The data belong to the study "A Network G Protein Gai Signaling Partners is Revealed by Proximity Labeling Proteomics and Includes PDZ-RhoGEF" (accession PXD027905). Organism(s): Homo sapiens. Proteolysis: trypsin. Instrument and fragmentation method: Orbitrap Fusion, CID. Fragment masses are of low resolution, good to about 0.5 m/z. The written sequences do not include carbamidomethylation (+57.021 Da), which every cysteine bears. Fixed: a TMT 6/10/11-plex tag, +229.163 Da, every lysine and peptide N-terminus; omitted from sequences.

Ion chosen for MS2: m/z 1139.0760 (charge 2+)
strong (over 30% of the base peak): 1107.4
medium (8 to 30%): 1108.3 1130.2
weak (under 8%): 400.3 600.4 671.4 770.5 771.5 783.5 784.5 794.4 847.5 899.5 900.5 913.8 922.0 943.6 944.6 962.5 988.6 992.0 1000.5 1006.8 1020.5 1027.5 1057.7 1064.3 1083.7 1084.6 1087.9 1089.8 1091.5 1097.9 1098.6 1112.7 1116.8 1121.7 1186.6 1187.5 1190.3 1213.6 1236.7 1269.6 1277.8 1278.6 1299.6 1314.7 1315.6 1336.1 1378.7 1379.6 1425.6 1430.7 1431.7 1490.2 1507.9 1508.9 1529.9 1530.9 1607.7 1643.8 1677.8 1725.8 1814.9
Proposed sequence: AVAEAVETGEEDVIM(+15.99)EALR
Estimated confidence: almost certain
Next best: none in contention
Calculated monoisotopic mass: 2276.1409 Da | Backbone bonds with an ion: 9 of 18 | Protein: Chaperone Ric-8A (RIC8A, Q9NPQ8) | Protein positions: 5-23 | Taxon: Homo sapiens | Precursor neutral mass: 2276.137 Da | Order not fixed by the main ion series: A1-E4, G9-E10, I14-R19
Annotation:
1130.2	p-H2O²⁺
770.5	b6
1529.9	b13
1430.7	b12
899.5	b7
600.4	b4
671.4	b5
1315.6	b11
847.5	y7
1378.7	y12
1530.9	b13+i
1000.5	b8
944.6	y8-H2O
1431.7	b12+i
900.5	b7+i
1186.6	b10
771.5	b6+i
962.5	y8
1677.8	y15
1187.5	b10+i
1379.6	y12+i